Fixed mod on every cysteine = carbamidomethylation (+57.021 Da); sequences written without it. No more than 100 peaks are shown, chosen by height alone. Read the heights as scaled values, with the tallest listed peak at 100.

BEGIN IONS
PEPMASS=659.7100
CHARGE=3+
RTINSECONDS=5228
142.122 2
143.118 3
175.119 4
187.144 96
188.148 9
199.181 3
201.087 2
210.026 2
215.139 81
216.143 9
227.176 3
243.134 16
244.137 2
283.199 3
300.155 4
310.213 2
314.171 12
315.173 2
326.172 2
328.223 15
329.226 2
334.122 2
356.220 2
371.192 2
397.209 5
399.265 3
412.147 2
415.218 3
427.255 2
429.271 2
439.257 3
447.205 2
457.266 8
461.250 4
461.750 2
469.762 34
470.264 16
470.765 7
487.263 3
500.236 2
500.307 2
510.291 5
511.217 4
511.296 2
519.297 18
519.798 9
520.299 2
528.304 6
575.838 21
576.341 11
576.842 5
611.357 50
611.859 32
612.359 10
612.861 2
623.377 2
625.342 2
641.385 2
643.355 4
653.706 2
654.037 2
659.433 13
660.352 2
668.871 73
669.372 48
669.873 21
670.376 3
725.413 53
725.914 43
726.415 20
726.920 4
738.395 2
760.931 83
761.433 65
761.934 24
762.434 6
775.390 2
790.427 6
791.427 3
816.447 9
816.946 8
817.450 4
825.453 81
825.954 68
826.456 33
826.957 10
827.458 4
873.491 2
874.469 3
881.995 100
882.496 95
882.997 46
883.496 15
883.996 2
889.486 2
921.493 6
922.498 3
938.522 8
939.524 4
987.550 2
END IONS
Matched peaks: 175.119 y1+; 187.144 a2+; 188.148 a2+ M+1; 199.181 internal-LL-CO; 201.087 internal-EA; 215.139 b2+; 216.143 b2+ M+1; 227.176 internal-LL; 243.134 internal-LE; 244.137 internal-LE M+1; 300.155 internal-ALD; 310.213 b3-H2O+; 314.171 internal-LEA; 315.173 internal-LEA M+1; 328.223 b3+; 329.226 b3+ M+1; 356.220 internal-LLE; 371.192 internal-ALDA; 427.255 internal-LLEA; 429.271 a4+; 439.257 b4-H2O+; 457.266 b4+; 461.250 y8-NH3++; 461.750 y8-NH3++ M+1; 469.762 y8++; 470.264 y8++ M+1; 470.765 y8++ M+2; 487.263 y4+; 500.307 a5+; 510.291 b5-H2O+; 511.296 b5-H2O+ M+1; 519.297 y9++; 519.798 y9++ M+1; 520.299 y9++ M+2; 528.304 b5+; 575.838 y10++; 576.341 y10++ M+1; 576.842 y10++ M+2; 611.357 y11++; 611.859 y11++ M+1; 612.359 y11++ M+2; 612.861 y11++ M+3; 623.377 b6-H2O+; 641.385 b6+; 653.706 prec-H2O+++; 654.037 prec-H2O+++ M+1; 668.871 y12++; 669.372 y12++ M+1; 669.873 y12++ M+2; 670.376 y12++ M+3; 725.413 y13++; 725.914 y13++ M+1; 726.415 y13++ M+2; 726.920 y13++ M+3; 760.931 y14++; 761.433 y14++ M+1; 761.934 y14++ M+2; 762.434 y14++ M+3; 816.447 y15-H2O++; 816.946 y15-H2O++ M+1; 817.450 y15-H2O++ M+2; 825.453 y15++; 825.954 y15++ M+1; 826.456 y15++ M+2; 826.957 y15++ M+3; 881.995 y16++; 882.496 y16++ M+1; 882.997 y16++ M+2; 883.496 y16++ M+3; 921.493 y8-NH3+; 922.498 y8-NH3+ M+1; 938.522 y8+; 939.524 y8+ M+1
Candidates, best first: {"TLLEALDAIVPPTRPTNR": 0.99}
Modifications: none
Chemical formula: C87H149N25O27
Calculated monoisotopic mass: 1976.1055 Da
Precursor error: +1.4 ppm
Measured neutral mass: 1976.108 Da

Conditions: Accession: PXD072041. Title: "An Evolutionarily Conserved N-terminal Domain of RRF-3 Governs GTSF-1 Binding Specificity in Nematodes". Organisms in this study: Caenorhabditis briggsae and Pristionchus pacificus. Gravid adult lysate immunoprecipitation; short SDS-PAGE run, in-gel trypsin digestion, StageTip desalting; nano-LC C18 94 min gradient on Q Exactive Plus, top 10 data-dependent acquisition, label-free quantification with MaxQuant. Sample conditions: material: whole animals (gravid adults); genotype: wild type; treatment: IgG control (rabbit IgG); time: adult; extract: immunoprecipitation. Proteins were digested with trypsin. The mass spectrometer used was Q Exactive Plus, with HCD as the fragmentation method.